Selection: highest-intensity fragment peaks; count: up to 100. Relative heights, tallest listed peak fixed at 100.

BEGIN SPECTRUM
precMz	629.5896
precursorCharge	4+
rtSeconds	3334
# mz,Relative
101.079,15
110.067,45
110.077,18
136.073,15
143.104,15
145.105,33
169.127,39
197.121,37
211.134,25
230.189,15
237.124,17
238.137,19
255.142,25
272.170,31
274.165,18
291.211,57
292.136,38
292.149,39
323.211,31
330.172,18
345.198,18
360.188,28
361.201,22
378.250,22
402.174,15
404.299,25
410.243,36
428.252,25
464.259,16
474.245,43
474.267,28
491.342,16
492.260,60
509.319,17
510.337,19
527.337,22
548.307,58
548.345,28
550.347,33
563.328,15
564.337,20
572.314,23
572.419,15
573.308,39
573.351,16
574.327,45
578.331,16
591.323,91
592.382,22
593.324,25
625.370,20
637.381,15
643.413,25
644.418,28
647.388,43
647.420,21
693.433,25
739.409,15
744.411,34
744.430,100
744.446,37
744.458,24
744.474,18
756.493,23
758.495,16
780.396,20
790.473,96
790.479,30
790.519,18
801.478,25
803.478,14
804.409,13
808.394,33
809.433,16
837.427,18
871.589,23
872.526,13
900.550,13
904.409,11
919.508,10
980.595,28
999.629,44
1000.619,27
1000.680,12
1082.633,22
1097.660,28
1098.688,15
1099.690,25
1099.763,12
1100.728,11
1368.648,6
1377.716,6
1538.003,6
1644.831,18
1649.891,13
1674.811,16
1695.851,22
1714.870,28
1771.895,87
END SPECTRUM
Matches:
  (itraq4)-M(ox)LSVPIVM(ox)SYHTHVPVYIPR (0.90)
Modifications: an iTRAQ 4-plex tag on the N-terminus, oxidation on M1 and oxidation on M8; Chemical formula: C113[13C]3H183N28[15N]O29S2; Monoisotopic mass: 2514.3249 Da; Precursor error: +1.7 ppm; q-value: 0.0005; Order not shown by the fragments: L2-S3, P5-I6, M8-V14, V16-I18, P19-R20
Peak identities: 136.073 [imm. Y], 255.142 [y2-NH3], 272.170 [y2], 292.149 [b1], 402.174 [int. YHT], 464.259 [a3], 474.245 [b3-H2O], 492.260 [b3], 573.308 [b4-H2O], 591.323 [b4], 647.388 [y5], 744.446 [y6], 801.478 [b6], 808.394 [y13++], 900.550 [b7], 1714.870 [y14], 1771.895 [b14]
Probable second peptide in the scan: (itraq4)-IK(itraq4)DILEVPTTSLK(itraq4)/3 at m/z 630.40, with 404.299 [y2], 592.382 [y4], 790.479 [y6], 871.589 [b5], 1099.690 [b7]

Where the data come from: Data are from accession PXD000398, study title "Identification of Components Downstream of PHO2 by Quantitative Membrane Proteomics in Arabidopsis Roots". The biological material was derived from Arabidopsis thaliana. The enzyme used for digestion was trypsin. The spectra were recorded on TripleTOF 5600.